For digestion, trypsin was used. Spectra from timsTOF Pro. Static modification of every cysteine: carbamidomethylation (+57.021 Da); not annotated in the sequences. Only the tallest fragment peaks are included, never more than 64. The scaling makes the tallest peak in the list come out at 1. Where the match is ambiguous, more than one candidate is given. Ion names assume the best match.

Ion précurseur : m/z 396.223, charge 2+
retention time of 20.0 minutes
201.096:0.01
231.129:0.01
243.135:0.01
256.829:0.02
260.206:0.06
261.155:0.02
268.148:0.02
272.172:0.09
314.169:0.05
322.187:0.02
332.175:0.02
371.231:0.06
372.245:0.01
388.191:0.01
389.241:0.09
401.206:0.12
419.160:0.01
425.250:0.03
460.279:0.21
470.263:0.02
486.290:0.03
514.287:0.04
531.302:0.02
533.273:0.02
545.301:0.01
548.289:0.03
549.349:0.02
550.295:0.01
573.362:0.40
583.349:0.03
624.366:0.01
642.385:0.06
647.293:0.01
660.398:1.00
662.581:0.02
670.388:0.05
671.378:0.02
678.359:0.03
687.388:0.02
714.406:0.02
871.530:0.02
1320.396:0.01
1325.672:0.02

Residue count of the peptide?
7 residues in total.

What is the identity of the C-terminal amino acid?
Lysine [K].

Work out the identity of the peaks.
[(389.241, "y3 +ELK"), (460.279, "y4 +A"), (573.362, "y5 +L"), (660.398, "y6 +S"), (371.231, "y3-H2O"), (642.385, "y6-H2O"), (322.187, "y6-NH3++"), (243.135, "internal EL"), (314.169, "internal LAE"), (401.206, "internal SLAE")]

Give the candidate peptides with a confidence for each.
MSLAELK
Certainty: 0.95

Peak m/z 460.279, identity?
The annotation at m/z 460.279 is y4, which stands for the last 4 residues (AELK), charge 1+.

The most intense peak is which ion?
m/z 660.398: y6, the last 6 residues (SLAELK), charge 1+.